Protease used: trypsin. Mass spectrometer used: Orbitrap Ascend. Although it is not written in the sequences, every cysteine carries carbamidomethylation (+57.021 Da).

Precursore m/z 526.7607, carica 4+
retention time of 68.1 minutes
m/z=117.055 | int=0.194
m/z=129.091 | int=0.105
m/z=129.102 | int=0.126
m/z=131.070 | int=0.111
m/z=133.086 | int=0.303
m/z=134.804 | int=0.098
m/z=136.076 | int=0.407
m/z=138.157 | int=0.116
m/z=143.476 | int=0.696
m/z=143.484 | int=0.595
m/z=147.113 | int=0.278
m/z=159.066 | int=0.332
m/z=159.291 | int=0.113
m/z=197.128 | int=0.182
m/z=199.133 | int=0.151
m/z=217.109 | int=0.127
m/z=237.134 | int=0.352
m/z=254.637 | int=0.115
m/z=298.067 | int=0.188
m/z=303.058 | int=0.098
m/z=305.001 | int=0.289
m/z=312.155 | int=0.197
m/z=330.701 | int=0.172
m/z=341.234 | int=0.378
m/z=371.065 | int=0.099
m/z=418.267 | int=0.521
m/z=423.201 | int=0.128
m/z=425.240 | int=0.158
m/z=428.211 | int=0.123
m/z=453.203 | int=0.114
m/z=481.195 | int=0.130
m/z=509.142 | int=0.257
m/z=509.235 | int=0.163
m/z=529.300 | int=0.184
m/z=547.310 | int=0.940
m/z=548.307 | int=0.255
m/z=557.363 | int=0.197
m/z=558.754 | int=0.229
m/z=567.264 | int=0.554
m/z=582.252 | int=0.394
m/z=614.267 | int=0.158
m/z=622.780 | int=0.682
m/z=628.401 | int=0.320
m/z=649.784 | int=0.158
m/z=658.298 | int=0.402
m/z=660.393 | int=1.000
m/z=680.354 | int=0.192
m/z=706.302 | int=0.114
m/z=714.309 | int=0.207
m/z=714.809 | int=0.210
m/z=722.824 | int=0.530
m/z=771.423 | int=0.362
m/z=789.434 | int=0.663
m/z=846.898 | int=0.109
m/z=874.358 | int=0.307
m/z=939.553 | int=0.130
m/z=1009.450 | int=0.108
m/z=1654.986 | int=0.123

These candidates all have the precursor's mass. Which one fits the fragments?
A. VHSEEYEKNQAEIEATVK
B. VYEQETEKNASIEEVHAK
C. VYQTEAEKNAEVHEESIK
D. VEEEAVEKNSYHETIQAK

VHSEEYEKNQAEIEATVK, labeled A. A count of matched b and y ions gives 15 for A, 1 for B, 1 for C and 1 for D.

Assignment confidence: 99%
What each peak is: 147.113 [y1+], 418.267 [y4+], 547.310 [y5+], 660.393 [y6+], 330.701 [y6++], 789.434 [y7+], 680.354 [y12++], 237.134 [b2+], 453.203 [b4+], 582.252 [b5+], 874.358 [b7+], 558.754 [b9++], 622.780 [b10++], 658.298 [b11++], 722.824 [b12++], 129.102 [y1-H2O+], 529.300 [y5-H2O+], 771.423 [y7-H2O+], 614.267 [b10-NH3++], 649.784 [b11-NH3++], 714.309 [b12-NH3++], 136.076 [imm(Y)], 714.809 [b12-NH3++ 13C]